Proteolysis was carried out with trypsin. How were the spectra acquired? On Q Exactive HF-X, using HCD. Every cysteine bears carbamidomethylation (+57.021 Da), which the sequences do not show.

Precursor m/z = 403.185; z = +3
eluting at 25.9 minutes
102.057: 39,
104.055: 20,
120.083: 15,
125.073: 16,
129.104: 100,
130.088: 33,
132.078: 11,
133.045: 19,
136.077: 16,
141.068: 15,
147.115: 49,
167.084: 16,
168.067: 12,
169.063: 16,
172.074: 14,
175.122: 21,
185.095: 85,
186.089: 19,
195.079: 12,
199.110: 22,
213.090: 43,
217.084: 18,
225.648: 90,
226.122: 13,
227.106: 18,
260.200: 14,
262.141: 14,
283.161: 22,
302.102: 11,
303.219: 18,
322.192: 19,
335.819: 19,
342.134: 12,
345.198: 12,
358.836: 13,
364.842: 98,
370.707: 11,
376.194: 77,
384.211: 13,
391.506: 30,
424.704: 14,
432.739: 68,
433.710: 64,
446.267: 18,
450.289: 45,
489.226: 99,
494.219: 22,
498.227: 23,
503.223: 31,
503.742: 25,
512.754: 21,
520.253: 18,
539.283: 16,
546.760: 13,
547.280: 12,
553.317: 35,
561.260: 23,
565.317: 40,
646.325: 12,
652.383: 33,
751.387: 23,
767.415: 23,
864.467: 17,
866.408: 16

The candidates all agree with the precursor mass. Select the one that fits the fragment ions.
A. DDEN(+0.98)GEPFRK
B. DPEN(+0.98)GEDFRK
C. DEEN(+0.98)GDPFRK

DPEN(+0.98)GEDFRK, listed as B. Matched b and y fragment ions: 5 for A, 14 for B and 5 for C.

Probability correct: 99%
Peaks accounted for: y1-H2O at 129.104, y8-H2O(2+) at 489.226, y9(3+) at 364.842, y3(2+) at 225.648, a2 at 185.095, y6(2+) at 376.194, y7(2+) at 433.710, y1 at 147.115, y3 at 450.289, b2 at 213.090, y4 at 565.317, Imm-E at 102.057, y1-NH3 at 130.088, y8(2+) at 498.227, y6 at 751.387, y4(2+) at 283.161, int PE-CO at 199.110, int PE at 227.106, y2 at 303.219, y7 at 866.408, Imm-F at 120.083, y7-H2O(2+) at 424.704, y9(2+) at 546.760, b2-H2O at 195.079, b3 at 342.134, int EN(+0.98)G at 302.102